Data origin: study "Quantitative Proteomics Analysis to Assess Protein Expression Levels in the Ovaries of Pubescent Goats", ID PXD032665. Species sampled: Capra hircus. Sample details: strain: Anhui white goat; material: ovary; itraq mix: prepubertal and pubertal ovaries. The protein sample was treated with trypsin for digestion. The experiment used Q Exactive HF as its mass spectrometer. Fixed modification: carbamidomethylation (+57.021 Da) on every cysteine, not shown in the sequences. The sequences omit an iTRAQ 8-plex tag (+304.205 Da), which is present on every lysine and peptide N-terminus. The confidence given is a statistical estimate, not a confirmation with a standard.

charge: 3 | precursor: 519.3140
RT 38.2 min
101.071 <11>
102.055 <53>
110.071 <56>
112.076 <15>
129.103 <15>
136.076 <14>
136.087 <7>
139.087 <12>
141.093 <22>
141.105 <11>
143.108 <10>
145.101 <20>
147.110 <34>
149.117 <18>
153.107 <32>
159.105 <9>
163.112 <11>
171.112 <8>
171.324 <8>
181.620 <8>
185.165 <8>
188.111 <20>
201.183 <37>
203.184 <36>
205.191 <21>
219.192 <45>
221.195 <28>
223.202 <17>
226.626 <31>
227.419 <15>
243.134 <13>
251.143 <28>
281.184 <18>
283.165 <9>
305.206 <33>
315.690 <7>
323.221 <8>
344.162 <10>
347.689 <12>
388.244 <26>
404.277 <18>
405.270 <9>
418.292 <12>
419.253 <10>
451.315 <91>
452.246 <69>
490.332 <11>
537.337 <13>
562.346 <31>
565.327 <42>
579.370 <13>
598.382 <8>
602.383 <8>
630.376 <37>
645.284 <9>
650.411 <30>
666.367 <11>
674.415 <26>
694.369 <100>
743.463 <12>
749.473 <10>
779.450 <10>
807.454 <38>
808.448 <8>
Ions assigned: {"451.315": "y1", "579.370": "y2", "650.411": "y3", "749.473": "y4", "452.246": "b1", "565.327": "b2", "694.369": "b3", "807.454": "b4", "562.346": "y2-NH3", "630.376": "b3-CH4SO", "537.337": "a2", "666.367": "a3", "101.071": "imm(Q)", "102.055": "imm(E)"}
ID: M(ox)LELVAQK
Probability correct: 99%
PTMs: oxidation on M1
Molecular formula: C55[13C]14H122N16[15N]2O19S
Calculated monoisotopic mass: 1554.9265 Da
Intensity explained: 39%
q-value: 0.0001
Protein's organism: Capra hircus
Precursor neutral mass: 1554.920 Da